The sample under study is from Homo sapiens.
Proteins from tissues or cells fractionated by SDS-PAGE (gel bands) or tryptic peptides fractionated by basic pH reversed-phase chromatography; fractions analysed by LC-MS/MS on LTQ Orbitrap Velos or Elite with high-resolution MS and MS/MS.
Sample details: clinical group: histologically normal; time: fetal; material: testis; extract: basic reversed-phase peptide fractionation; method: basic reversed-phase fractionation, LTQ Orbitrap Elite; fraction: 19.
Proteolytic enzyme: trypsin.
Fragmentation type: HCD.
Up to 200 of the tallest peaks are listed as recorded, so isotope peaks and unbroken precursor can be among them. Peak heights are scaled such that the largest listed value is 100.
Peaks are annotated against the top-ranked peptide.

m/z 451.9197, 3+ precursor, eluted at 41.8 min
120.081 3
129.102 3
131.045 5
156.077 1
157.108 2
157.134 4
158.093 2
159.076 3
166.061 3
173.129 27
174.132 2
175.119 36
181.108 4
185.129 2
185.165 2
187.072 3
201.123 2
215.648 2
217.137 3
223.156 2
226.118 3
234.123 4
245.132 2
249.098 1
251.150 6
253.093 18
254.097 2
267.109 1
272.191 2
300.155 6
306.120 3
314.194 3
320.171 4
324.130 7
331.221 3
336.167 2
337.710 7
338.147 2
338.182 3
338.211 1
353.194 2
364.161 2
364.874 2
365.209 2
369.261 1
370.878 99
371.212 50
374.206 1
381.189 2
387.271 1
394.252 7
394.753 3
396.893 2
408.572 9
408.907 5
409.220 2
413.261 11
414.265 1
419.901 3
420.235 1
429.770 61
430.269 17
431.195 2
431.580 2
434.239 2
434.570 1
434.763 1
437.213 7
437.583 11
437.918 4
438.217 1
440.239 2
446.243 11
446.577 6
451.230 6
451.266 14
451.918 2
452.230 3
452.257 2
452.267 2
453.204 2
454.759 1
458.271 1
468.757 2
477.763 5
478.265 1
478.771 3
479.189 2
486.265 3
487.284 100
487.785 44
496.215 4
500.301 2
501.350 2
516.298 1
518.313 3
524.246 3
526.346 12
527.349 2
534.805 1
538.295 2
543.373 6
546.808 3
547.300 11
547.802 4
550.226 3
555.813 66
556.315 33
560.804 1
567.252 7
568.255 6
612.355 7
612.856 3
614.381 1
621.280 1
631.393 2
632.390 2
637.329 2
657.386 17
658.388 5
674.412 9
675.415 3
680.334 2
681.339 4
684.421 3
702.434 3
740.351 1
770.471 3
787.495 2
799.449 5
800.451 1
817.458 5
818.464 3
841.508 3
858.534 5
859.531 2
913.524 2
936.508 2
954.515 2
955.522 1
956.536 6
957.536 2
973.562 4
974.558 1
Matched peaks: 175.119: y1 +R, 331.221: y2 +R, 215.648: y3++ +V, 543.373: y4 +I, 272.191: y4++, 674.412: y5 +M, 337.710: y5++, 787.495: y6 +I, 394.252: y6++, 858.534: y7 +A, 429.770: y7++, 973.562: y8 +D, 487.284: y8++, 555.813: y9++ +H, 370.878: y9+++, 612.355: y10++ +L, 408.572: y10+++, 131.045: b1 +(carb)-S, 381.189: b3 +LH, 496.215: b4 +D, 567.252: b5 +A, 680.334: b6 +I, 157.108: y1-H2O, 158.093: y1-NH3, 314.194: y2-NH3, 413.261: y3-NH3, 526.346: y4-NH3, 657.386: y5-NH3, 770.471: y6-NH3, 841.508: y7-NH3, 956.536: y8-NH3, 546.808: y9-H2O++, 547.300: y9-NH3++, 226.118: b2-H2O, 353.194: a3, 446.243: precursor-NH3+++, 451.918: precursor+++, 157.134: internal AI-CO, 159.076: internal DA-CO, 185.129: internal AI, 187.072: internal DA, 217.137: internal IM-CO, 223.156: internal LH-CO, 245.132: internal IM, 251.150: internal LH, 253.093: internal HD, 300.155: internal DAI, 324.130: internal HDA, 369.261: internal IVR, 431.195: internal DAIM, 437.213: internal LHDA, 500.301: internal MIVR, 254.097: internal HD M+1, 338.211: y5++ M+1, 371.212: y9+++ M+1, 394.753: y6++ M+1, 408.907: y10+++ M+1, 414.265: y3-NH3 M+1, 430.269: y7++ M+1, 438.217: internal LHDA M+1, 446.577: precursor-NH3+++ M+1, 452.257: precursor+++ M+1, 487.785: y8++ M+1, 527.349: y4-NH3 M+1, 547.802: y9-NH3++ M+1, 556.315: y9++ M+1, 612.856: y10++ M+1, 658.388: y5-NH3 M+1, 675.415: y5 M+1, 859.531: y7 M+1, 957.536: y8-NH3 M+1, 974.558: y8 M+1
Interpretation: (carb)-SLHDAIMIVRR [0.99]
Modified residues: carbamylation on the N-terminus
Molecular formula: C57H100N20O16S
Theoretical neutral mass: 1352.7347 Da
Precursor mass error: +1.9 ppm
Share of listed intensity explained: 79%
Organism: Homo sapiens
Measured neutral mass: 1352.737 Da